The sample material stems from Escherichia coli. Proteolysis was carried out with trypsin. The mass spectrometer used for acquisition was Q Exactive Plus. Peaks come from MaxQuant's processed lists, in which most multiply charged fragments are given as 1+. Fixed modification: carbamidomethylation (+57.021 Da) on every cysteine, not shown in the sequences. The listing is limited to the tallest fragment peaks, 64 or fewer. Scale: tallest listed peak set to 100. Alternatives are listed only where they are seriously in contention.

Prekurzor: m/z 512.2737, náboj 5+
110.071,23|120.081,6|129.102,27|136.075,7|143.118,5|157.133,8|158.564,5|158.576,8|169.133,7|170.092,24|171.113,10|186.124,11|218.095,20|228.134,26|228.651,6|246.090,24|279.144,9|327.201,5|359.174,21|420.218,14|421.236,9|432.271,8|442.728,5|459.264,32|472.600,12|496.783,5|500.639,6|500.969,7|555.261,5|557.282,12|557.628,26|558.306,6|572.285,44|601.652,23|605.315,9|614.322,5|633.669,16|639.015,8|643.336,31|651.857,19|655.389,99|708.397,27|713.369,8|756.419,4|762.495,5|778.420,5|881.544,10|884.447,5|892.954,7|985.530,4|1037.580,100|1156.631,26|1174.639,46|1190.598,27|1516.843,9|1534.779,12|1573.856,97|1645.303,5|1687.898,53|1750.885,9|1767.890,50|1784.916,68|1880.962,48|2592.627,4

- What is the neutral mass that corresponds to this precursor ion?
  (m/z − 1.00728) × 5 = 2556.332 Da.

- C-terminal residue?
  R, arginine.

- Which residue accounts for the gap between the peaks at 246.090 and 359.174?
  The residue mass of leucine or isoleucine (L/I) is 113.084, which matches the gap of 113.084.

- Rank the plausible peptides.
  NMINVALNNGTLQHPVKGVHTGSR
Reliability: 0.99

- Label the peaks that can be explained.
  1037.580 [y10+]; 1573.856 [y15+]; 1784.916 [y17-NH3+]; 1687.898 [y16+]; 1174.639 [y11+]; 572.285 [b5+]; 708.397 [y13++]; 228.134 [internal IN]; 1156.631 [y22++]; 246.090 [b2+]; 110.071 [imm(H)]; 359.174 [b3+]; 218.095 [a2+]; 651.857 [y12++]; 420.218 [y4+]; 557.282 [y5+]; 472.600 [y13+++]; 186.124 [internal KG]; 171.113 [internal VA]; 1516.843 [y14+]; 421.236 [y8++]; 279.144 [y5++]; 639.015 [y18+++]; 713.369 [y7+]; 892.954 [y17-NH3++]; 143.118 [internal VA-CO]; 778.420 [y15-H2O++]; 555.261 [b5-NH3+]; 327.201 [internal INV]; 756.419 [b7+]

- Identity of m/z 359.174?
  The ion observed at m/z 359.174 is b3+. It represents the first 3 residues (NMI), charge 1+.

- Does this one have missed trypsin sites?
  Cleavage was missed after K17, for a total of 1.

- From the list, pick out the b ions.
  b2, b3, b5 and b7.